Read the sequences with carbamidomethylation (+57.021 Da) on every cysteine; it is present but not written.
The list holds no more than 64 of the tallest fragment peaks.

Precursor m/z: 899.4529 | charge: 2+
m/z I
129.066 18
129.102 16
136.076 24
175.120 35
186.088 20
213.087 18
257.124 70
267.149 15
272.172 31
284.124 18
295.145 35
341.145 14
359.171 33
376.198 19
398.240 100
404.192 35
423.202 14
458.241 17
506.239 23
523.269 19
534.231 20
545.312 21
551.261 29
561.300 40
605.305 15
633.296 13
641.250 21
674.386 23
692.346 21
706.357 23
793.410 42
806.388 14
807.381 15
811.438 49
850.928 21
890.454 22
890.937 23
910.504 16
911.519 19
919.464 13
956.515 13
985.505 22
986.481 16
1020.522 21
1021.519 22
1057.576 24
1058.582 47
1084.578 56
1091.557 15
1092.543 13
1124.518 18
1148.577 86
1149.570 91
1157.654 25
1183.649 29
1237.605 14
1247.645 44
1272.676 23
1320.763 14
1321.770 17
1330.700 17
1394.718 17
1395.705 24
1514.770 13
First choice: AGQFFVGATLNMYPGPK
Estimated confidence: 0.95
PTMs: none; Elemental formula: C84H124N20O22S; Theoretical neutral mass: 1796.8920 Da; Explained intensity: 48%; Cleavages seen: 12 of 16; Residues whose order the peaks leave open: A1-G2, P14-K17
Ion assignments:
ion	m/z
b(2)	129.066
y(1)-H2O	129.102
immonium Y	136.076
b(3)	257.124
a(4)	376.198
y(4)	398.240
b(4)	404.192
internal QFF	423.202
a(5)	523.269
b(5)-NH3	534.231
b(5)	551.261
y(5)	561.300
b(6)-NH3	633.296
y(6)	692.346
y(7)	806.388
precursor-H2O^2+	890.454
precursor-NH3^2+	890.937
y(8)	919.464
y(9)	1020.522
y(9) M+1	1021.519
y(10)	1091.557
y(11)	1148.577
y(11) M+1	1149.570
b(12)	1237.605
y(12)	1247.645
y(13)	1394.718

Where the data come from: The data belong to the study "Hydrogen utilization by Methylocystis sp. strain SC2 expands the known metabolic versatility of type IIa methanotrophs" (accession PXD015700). In terms of species, the sample is from Methylocystis hydrogenophila. Recorded for this sample: strain: SC2; material: cells. Proteins were cut into peptides with trypsin. Measured on Q Exactive.